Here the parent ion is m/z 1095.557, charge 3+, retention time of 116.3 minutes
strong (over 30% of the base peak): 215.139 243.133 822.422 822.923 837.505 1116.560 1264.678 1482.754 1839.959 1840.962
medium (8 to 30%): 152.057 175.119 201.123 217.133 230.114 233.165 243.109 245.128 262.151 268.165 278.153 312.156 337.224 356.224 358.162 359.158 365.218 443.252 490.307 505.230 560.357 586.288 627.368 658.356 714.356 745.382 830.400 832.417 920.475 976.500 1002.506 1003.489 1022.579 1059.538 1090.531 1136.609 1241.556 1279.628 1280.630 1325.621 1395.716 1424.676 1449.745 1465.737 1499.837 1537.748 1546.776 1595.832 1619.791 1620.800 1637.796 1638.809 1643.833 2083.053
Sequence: IELSSTTQTEINQPFISMGANGQPLHLVMK - high, 99%
Modified residues: none | Chemical formula: C143H234N38O46S2 | Calculated mass: 3283.6581 Da | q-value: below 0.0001 | Neutral mass: 3283.649 Da | Residues the ladder does not order: I1-E2, S5-E10, I11-Q13, P14-F15, G19-A20, G22-Q23, P24-L25, L27-V28, M29-K30
Assigned peaks: 215.139 is a2, 243.109 is internal-GAN, 243.133 is b2, 278.153 is y2, 356.224 is b3, 359.158 is internal-QTE, 443.252 is b4, 490.307 is y4, 560.357 is internal-PLHLV, 627.368 is y5, 714.356 is b7-H2O, 837.505 is y7, 920.475 is y17++, 1022.579 is y9, 1090.531 is b10, 1136.609 is y10, 1264.678 is y12, 1395.716 is y13, 1465.737 is y14-NH3, 1482.754 is y14, 1595.832 is y15, 1839.959 is y17, 1840.962 is y17 M+1
Likely also present: FIDELPEDHVEVLTPPGLYGGGLSSPGIESR (3+), giving 175.119 is y1, 262.151 is y2, 505.230 is b4, 745.382 is y7, 832.417 is y8, 1059.538 is y11, 1116.560 is y12, 1279.628 is y13, 1546.776 is y16, 1637.796 is b14, 1643.833 is y17

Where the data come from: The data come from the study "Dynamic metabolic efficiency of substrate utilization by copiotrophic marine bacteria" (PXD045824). The study's record names Alteromonas macleodii and Ruegeria pomeroyi DSS-3. Experimental condition: strain: DSS-3; material: cells; medium: glucose + acetate. Cleavage enzyme: trypsin. Acquisition was done on Orbitrap Fusion.